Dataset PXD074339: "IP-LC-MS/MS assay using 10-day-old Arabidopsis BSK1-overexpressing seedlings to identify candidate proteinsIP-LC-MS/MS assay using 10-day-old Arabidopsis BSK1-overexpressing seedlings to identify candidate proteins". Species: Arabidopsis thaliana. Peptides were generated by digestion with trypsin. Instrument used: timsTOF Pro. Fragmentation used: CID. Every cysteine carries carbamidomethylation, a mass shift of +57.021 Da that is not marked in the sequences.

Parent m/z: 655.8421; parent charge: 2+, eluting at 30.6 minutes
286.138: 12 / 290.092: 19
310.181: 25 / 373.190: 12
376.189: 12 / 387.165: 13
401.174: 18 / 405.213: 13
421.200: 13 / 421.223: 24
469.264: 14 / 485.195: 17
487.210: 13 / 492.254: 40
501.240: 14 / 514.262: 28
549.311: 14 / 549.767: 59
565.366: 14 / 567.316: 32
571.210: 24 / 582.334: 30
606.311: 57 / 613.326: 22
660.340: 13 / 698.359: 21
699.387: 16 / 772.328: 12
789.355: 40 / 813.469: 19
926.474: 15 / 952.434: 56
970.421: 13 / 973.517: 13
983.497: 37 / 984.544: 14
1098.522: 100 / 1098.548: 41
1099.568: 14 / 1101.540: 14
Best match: VIDGDLMKEYK (confidence 99%)
Modified residues: none
Matched intensity: 45%
Bond coverage: 7 of 10
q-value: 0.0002
Neutral mass: 1309.670 Da
Labelled peaks: 310.181 = y2; 401.174 = int(IDGD); 492.254 = y8^2; 549.311 = y4-H2O; 549.767 = y9^2; 567.316 = y4; 606.311 = y10^2; 613.326 = b6; 698.359 = y5; 926.474 = y7; 983.497 = y8; 1098.522 = y9